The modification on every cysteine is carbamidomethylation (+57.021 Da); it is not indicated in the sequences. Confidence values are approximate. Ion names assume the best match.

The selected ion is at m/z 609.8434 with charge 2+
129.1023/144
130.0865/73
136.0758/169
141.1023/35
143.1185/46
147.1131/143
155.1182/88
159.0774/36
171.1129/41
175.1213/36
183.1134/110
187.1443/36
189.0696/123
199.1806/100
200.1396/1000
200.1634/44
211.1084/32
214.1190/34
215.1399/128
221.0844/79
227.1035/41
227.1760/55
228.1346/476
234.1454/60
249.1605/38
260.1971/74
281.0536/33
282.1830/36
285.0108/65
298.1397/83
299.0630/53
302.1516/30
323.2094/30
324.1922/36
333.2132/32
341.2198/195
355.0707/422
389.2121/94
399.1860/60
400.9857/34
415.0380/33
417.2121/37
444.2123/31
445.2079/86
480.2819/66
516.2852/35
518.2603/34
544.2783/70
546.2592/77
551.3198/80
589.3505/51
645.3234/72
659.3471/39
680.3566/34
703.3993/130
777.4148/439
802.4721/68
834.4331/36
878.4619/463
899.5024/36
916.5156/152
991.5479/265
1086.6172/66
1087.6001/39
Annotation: 147.1131 -> y1, 234.1454 -> y2, 333.2132 -> y3, 480.2819 -> y4, 551.3198 -> y5, 680.3566 -> y6, 777.4148 -> y7, 389.2121 -> y7++, 878.4619 -> y8, 991.5479 -> y9, 228.1346 -> b2, 341.2198 -> b3, 129.1023 -> y1-H2O, 130.0865 -> y1-NH3, 1086.6172 -> y10-H2O, 1087.6001 -> y10-NH3, 211.1084 -> b2-NH3, 323.2094 -> b3-H2O, 324.1922 -> b3-NH3, 200.1396 -> a2, 187.1443 -> int. IT-CO, 199.1806 -> int. LI-CO, 215.1399 -> int. IT, 227.1035 -> int. PE, 227.1760 -> int. LI, 298.1397 -> int. PEA, 399.1860 -> int. TPEA, 445.2079 -> int. PEAF, 544.2783 -> int. PEAFV
Call: NLITPEAFVSK
Confidence: 0.99
Mass error: +5.5 ppm; Explained intensity: 64%; Cleavages seen: 9 of 10
Further peaks fit a co-eluting peptide: MGINVNTLDLK/2 at m/z 609.33, with 189.0696 -> b2, 260.1971 -> y2, 302.1516 -> b3, 703.3993 -> y6, 802.4721 -> y7, 916.5156 -> y8

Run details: Sample conditions: organism: Plasmodium falciparum; strain: NF54; extract: streptavidin pull-down of biotinylated proteins; method: nanoLC-MS/MS Orbitrap Exploris 480 DDA positive mode. Enzymatic digestion was performed using trypsin. The fragmentation method was HCD.